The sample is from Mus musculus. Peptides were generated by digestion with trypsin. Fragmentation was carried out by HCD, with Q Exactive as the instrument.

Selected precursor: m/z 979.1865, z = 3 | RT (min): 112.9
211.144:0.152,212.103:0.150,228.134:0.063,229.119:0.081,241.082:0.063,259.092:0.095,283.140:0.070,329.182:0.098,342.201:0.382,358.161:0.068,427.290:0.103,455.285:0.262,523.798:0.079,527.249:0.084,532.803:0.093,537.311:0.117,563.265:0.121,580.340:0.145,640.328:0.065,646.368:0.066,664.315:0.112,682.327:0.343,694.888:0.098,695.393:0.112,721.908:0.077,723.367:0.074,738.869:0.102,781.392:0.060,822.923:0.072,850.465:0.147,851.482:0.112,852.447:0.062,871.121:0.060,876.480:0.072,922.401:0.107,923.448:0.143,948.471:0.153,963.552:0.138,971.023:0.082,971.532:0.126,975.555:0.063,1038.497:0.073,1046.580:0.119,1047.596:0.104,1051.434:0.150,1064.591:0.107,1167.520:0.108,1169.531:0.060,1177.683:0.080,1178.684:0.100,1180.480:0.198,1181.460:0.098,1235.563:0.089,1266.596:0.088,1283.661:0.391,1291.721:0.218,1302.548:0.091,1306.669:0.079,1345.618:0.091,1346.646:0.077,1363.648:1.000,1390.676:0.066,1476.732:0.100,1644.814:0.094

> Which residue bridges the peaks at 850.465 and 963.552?
Measured gap 113.087 versus residue mass 113.084: a match to leucine or isoleucine (L/I).

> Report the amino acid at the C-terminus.
Lysine (K).

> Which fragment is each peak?
537.31 [y4], 781.39 [y6], 923.45 [y8], 1038.50 [y9], 1167.52 [y10], 1266.60 [y11], 1363.65 [y12], 682.33 [y12 2+], 1476.73 [y13], 738.87 [y13 2+], 1644.81 [y15], 822.92 [y15 2+], 1306.67 [y24 2+], 211.14 [b2], 850.47 [b8], 963.55 [b9], 1064.59 [b10], 1177.68 [b11], 1291.72 [b12], 1345.62 [y12-H2O], 1046.58 [b10-H2O], 212.10 [internal NP], 228.13 [internal QV], 229.12 [internal VE], 283.14 [internal NPA], 329.18 [internal TIN], 427.29 [internal VLTI], 527.25 [internal PDSQV], 640.33 [internal PDSQVL], 1178.68 [b11 13C]

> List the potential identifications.
LPIPDSQVLTINPALPVEDAAEDYARK
How sure: secure

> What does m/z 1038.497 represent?
It is y9 at m/z 1038.497: the last 9 residues (DAAEDYARK), charge 1+.

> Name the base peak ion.
m/z 1363.648 corresponds to y12, i.e. the last 12 residues (PVEDAAEDYARK), charge 1+.

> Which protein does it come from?
6-phosphogluconolactonase (Pgls, Q9CQ60), residues 103 to 129.

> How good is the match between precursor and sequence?
Theoretical m/z 979.1852; mass error +1.3 ppm.